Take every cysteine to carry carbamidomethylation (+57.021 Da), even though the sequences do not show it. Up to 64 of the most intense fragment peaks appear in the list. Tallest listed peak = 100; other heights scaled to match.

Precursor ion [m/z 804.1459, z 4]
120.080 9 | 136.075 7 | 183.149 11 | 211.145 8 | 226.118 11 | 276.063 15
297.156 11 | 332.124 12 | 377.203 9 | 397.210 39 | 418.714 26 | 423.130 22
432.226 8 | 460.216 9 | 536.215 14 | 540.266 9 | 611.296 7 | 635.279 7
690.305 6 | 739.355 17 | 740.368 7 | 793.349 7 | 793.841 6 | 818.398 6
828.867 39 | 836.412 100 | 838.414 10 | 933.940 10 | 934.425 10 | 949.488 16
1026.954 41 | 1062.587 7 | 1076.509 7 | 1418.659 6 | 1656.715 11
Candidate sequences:
1. DCFIVYQGHHGDVGAPIADVILPGAAYTEK (near certain, 99%)
PTMs: only the fixed ones | Monoisotopic mass: 3212.5601 Da | Error: -1.7 ppm | Backbone bonds with an ion: 15 of 29 | Protein match: NADH-ubiquinone oxidoreductase 75 kDa subunit, mitochondrial (Ndufs1, Q66HF1)
Ions assigned:
120.080 9 [imm. F] | 136.075 7 [imm. Y] | 183.149 11 [int. PI-28] | 211.145 8 [int. PI] | 226.118 11 [int. GAP] | 276.063 15 [b(2)]
297.156 11 [y(5)-18^2] | 332.124 12 [?] | 377.203 9 [y(3)] | 397.210 39 [int. PIAD] | 418.714 26 [y(8)^2] | 423.130 22 [b(3)]
432.226 8 [?] | 460.216 9 [int. PGAAY] | 536.215 14 [b(4)] | 540.266 9 [y(4)] | 611.296 7 [y(5)] | 635.279 7 [b(5)]
690.305 6 [?] | 739.355 17 [y(7)] | 740.368 7 [?] | 793.349 7 [b(14)^2] | 793.841 6 [?] | 818.398 6 [y(8)-18]
828.867 39 [b(15)^2] | 836.412 100 [y(8)] | 838.414 10 [?] | 933.940 10 [b(17)^2] | 934.425 10 [?] | 949.488 16 [y(9)]
1026.954 41 [b(19)^2] | 1062.587 7 [y(10)] | 1076.509 7 [b(20)^2] | 1418.659 6 [?] | 1656.715 11 [b(15)]

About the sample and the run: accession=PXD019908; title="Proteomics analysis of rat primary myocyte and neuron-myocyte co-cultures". The sample is from Rattus norvegicus. Cell lysates run briefly into SDS-PAGE, in-gel reduction, alkylation and trypsin digestion; nanoLC on 50 cm C18 column with 2 h gradient, Q Exactive label-free DDA. Proteins were cut into peptides with trypsin. The peptides were measured on Q Exactive.